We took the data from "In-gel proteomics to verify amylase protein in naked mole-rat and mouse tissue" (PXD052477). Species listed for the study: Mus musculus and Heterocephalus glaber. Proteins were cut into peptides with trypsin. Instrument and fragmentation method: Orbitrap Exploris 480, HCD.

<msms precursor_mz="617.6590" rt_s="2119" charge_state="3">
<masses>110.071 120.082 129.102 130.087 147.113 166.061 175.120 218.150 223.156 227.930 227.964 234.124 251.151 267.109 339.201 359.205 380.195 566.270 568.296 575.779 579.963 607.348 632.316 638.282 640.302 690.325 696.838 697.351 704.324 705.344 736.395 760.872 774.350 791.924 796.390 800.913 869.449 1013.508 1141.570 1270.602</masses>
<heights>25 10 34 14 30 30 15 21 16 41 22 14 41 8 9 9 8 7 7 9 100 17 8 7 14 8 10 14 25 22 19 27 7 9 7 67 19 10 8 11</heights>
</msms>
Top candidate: IHEEEVRELQEQLAK
Match probability: 99%
Elemental formula: C79H131N23O28 | Monoisotopic mass: 1849.9534 Da | Share of listed intensity explained: 61% | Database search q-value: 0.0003 | Residues whose order the peaks leave open: V6-L9
Peak annotations: 147.113 y1 +K, 218.150 y2 +A, 607.348 y10^2, 736.395 y12^2 +EE, 800.913 y13^2 +E, 869.449 y14^2 +H, 579.963 y14^3, 251.151 b2 +IH, 380.195 b3 +E, 638.282 b5 +EE, 568.296 b9^2, 632.316 b10^2 +Q, 696.838 b11^2 +E, 760.872 b12^2 +Q, 129.102 y1-H2O, 130.087 y1-NH3, 223.156 a2, 267.109 HE internal, 110.071 H immonium